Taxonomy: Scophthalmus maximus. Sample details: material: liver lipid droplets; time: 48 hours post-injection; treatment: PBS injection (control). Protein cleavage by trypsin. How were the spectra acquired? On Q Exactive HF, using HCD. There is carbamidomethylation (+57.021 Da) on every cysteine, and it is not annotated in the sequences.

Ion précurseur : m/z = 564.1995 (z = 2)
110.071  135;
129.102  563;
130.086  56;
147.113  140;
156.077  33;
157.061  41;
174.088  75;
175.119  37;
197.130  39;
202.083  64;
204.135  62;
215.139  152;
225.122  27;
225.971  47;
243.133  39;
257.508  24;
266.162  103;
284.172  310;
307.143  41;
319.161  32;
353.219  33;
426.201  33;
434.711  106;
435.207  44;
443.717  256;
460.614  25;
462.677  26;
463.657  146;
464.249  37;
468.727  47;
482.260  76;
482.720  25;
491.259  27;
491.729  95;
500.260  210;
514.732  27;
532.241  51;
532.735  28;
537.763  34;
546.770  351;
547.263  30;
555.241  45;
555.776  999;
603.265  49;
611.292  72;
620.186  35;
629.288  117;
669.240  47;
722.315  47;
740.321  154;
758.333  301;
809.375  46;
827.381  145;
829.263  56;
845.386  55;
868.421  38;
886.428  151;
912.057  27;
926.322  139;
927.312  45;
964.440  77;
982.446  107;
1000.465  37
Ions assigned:
147.113 → y(1) +K
307.143 → y(2) +C
669.240 → y(5) +CSD
829.263 → y(6) +C
926.322 → y(7) +P
463.657 → y(7)++
202.083 → b(2) +NS
129.102 → y(1)-H2O
130.086 → y(1)-NH3
174.088 → a(2)
First choice: NSPCCSDCK
Conf.: high
Modifications: only the fixed ones
Formula: C40H66N14O18S3
Theoretical neutral mass: 1126.3842 Da
Precursor mass error: +0.2 ppm
Backbone bonds with an ion: 5 of 8
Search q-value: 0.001
Order not fixed by the main ion series: N1-S2, C5-D7
Probable co-eluting peptide: ELKEETDHK (2+), giving b(2) 243.133, y(2) 284.172, y(5) 629.288, y(6) 758.333, b(7) 845.386, y(7) 886.428, b(8) 982.446